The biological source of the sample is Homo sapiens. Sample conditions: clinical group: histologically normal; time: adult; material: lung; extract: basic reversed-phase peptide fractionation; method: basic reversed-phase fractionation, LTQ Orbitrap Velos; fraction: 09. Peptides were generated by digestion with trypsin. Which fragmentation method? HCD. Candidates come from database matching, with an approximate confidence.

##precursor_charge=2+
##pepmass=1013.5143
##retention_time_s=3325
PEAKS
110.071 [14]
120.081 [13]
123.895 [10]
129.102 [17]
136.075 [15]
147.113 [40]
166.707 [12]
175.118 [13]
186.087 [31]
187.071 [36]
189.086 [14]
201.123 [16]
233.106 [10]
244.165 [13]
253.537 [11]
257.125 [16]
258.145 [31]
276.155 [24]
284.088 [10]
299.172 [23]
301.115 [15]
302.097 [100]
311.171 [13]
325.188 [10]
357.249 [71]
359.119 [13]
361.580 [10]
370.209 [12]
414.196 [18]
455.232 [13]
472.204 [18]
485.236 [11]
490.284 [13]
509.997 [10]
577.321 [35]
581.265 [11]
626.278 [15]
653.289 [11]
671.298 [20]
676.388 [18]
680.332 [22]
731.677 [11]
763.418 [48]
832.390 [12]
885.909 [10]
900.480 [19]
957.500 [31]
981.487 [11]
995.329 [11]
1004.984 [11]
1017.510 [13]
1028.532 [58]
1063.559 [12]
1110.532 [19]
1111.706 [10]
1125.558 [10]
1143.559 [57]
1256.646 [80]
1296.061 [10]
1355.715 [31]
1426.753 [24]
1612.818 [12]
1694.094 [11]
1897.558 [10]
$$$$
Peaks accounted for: 110.071 is H immonium, 129.102 is y(1)-H2O, 147.113 is y(1), 186.087 is b(2), 187.071 is internal GQ(deam), 189.086 is internal ST, 258.145 is y(2)-H2O, 276.155 is y(2), 284.088 is b(3)-NH3, 301.115 is b(3), 414.196 is b(4), 490.284 is y(4), 577.321 is y(5), 653.289 is b(7)-H2O, 671.298 is b(7), 676.388 is y(6), 763.418 is y(7), 900.480 is y(8), 957.500 is y(9), 1004.984 is parent-NH3 2+, 1028.532 is y(10), 1125.558 is y(11)-H2O, 1143.559 is y(11), 1256.646 is y(12), 1355.715 is y(13), 1426.753 is y(14), 1612.818 is y(16)
Peptide call: GQDLGQ(deam)AVLDAGHSVSTLEK [75%]; GQ(deam)DLGQAVLDAGHSVSTLEK [20%]
The site of the modification is ambiguous.
Protein: Laminin subunit alpha-5 (LAMA5, O15230) | Position in protein: 2669-2688 | Taxon: Homo sapiens | Precursor neutral mass: 2025.014 Da